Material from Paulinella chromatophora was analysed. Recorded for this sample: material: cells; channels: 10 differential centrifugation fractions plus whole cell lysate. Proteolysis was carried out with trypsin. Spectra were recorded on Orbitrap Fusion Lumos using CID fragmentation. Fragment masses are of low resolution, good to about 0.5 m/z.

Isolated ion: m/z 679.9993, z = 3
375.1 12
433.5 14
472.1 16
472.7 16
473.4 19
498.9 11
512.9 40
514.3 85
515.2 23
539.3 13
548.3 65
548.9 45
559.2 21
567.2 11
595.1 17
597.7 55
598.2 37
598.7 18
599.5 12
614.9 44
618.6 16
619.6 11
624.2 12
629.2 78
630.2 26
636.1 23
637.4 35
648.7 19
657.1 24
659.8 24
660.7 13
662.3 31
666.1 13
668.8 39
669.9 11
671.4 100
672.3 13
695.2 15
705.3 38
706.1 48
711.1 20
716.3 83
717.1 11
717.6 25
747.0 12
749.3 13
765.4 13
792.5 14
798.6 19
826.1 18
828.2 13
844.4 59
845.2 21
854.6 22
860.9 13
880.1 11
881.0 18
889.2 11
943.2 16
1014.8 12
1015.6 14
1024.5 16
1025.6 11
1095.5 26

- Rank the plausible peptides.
  M[+15.9949]NAFGVQFLAVQSDPNQR [0.99]

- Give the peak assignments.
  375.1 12 unknown
433.5 14 unknown
472.1 16 unknown
472.7 16 unknown
473.4 19 unknown
498.9 11 unknown
512.9 40 b9^2
514.3 85 y4
515.2 23 y4+i
539.3 13 unknown
548.3 65 b10^2
548.9 45 unknown
559.2 21 unknown
567.2 11 unknown
595.1 17 unknown
597.7 55 b11^2
598.2 37 unknown
598.7 18 unknown
599.5 12 unknown
614.9 44 unknown
618.6 16 unknown
619.6 11 unknown
624.2 12 unknown
629.2 78 y5
630.2 26 y5+i
636.1 23 unknown
637.4 35 unknown
648.7 19 unknown
657.1 24 unknown
659.8 24 unknown
660.7 13 unknown
662.3 31 b12^2
666.1 13 unknown
668.8 39 unknown
669.9 11 unknown
671.4 100 unknown
672.3 13 unknown
695.2 15 unknown
705.3 38 b13^2
706.1 48 unknown
711.1 20 unknown
716.3 83 y6
717.1 11 unknown
717.6 25 unknown
747.0 12 unknown
749.3 13 unknown
765.4 13 unknown
792.5 14 unknown
798.6 19 unknown
826.1 18 unknown
828.2 13 unknown
844.4 59 y7
845.2 21 y7+i
854.6 22 unknown
860.9 13 unknown
880.1 11 unknown
881.0 18 unknown
889.2 11 y16^2
943.2 16 unknown
1014.8 12 unknown
1015.6 14 unknown
1024.5 16 b9
1025.6 11 b9+i
1095.5 26 b10

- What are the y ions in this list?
  y4, y5, y6, y7 and y16.

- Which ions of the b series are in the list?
  b9, b10, b11, b12 and b13.

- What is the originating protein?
  Uncharacterized protein (PCC_0893, B1X5T3), residues 275 to 292.